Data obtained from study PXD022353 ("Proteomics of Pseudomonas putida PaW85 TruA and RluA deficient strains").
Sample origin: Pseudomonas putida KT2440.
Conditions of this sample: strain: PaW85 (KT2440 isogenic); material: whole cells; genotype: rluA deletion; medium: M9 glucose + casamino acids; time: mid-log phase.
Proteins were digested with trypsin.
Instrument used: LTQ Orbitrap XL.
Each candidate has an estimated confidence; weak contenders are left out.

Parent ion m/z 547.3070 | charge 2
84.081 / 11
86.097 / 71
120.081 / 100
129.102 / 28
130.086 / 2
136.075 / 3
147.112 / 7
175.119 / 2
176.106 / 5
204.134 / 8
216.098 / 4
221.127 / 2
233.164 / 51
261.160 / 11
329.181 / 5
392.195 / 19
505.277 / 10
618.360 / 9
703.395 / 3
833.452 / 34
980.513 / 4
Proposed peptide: LFSQLIGMGK [0.99]
Modifications: none | Theoretical neutral mass: 1092.6002 Da | Backbone bonds with an ion: 7 of 9 | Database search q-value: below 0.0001 | Protein's organism: Pseudomonas putida
Peak annotations: 120.081 is imm(F) | 86.097 is imm(L/I) | 233.164 is a2 | 833.452 is y8 | 129.102 is y1-18 | 392.195 is y4 | 84.081 is imm(K-17) | 261.160 is b2 | 505.277 is y5 | 618.360 is y6 | 204.134 is y2 | 147.112 is y1 | 329.181 is internal SQL | 980.513 is y9 | 216.098 is internal SQ | 130.086 is y1-17